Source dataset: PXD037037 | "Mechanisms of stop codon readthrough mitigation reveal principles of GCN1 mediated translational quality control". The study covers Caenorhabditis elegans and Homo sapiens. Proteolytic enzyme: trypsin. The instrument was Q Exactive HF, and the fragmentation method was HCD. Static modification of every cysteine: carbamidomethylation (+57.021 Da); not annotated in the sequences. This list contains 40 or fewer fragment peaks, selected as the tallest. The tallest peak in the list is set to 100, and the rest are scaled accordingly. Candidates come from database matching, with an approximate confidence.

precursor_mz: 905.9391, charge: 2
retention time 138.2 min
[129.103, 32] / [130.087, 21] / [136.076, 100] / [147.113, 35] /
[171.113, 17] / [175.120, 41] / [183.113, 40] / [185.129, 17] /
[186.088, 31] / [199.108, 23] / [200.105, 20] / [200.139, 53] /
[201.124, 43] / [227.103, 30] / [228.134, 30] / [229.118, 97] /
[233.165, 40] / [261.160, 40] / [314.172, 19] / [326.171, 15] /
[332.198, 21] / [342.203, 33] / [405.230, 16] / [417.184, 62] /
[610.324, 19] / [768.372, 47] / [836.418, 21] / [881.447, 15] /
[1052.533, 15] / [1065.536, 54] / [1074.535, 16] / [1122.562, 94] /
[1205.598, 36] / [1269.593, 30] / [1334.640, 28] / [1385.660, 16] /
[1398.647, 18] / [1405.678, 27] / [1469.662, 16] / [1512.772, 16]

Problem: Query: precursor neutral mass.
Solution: A neutral mass of 1809.864 Da follows from (m/z − 1.00728) × 2.

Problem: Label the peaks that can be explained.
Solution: y1 175.120; y3 405.230; y6 768.372; y7 881.447; y9 1065.536; y10 1122.562; y11 1269.593; y12 1398.647; y13 1469.662; b2 229.118; b3 342.203; y11-64 1205.598; y12-64 1334.640; y13-64 1405.678; a2 201.124; ELA internal 314.172

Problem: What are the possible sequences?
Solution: VELAEM(+15.99)GPSISFEVMR
Reliability: 99%

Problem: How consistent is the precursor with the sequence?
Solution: The computed m/z is 905.9393; the error is therefore -0.3 ppm.

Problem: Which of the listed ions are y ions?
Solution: y1, y3, y6, y7, y9, y10, y11, y12 and y13.

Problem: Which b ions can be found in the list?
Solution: b2 and b3.

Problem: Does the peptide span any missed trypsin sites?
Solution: No missed cleavages.